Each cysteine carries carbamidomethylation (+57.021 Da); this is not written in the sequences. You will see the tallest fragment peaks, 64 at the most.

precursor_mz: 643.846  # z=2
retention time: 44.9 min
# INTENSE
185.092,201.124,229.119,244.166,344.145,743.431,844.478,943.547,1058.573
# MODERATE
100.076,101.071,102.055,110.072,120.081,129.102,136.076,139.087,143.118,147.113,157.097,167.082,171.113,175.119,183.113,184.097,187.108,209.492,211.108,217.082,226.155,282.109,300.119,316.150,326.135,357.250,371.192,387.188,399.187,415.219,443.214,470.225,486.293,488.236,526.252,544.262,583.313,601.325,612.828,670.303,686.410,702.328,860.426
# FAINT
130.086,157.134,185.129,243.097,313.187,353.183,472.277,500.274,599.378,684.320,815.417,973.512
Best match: [+26.0157]-TTDVTGSIELPK
ID confidence: likely, 75%
Other possibilities: anything else [long shot, 25%]
Observed mass: 1285.677 Da
Ion assignments: 100.076 a1+ | 102.055 imm(E) | 129.102 y1-H2O+ | 130.086 y1-NH3+ | 147.113 y1+ | 201.124 a2+ | 211.108 b2-H2O+ | 217.082 TD internal | 226.155 y2-H2O+ | 229.119 b2+ | 244.166 y2+ | 316.150 a3+ | 326.135 b3-H2O+ | 344.145 b3+ | 357.250 y3+ | 387.188 GSIE internal | 415.219 a4+ | 443.214 b4+ | 472.277 y9++ | 486.293 y4+ | 526.252 b5-H2O+ | 544.262 b5+ | 599.378 y5+ | 670.303 b7-H2O+ | 686.410 y6+ | 743.431 y7+ | 844.478 y8+ | 943.547 y9+ | 1058.573 y10+

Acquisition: Species: Cupriavidus necator H16. Sample details: strain: H16 (DSM 428); genome: GCA_000009285.2; material: whole cells; setting: chemostat steady state; medium: minimal medium, ammonium limitation (fructose carbon source); dilution rate: 0.25 per hour. Proteins were subjected to digestion with trypsin. Instrument used: Q Exactive HF. Fragmentation used: HCD.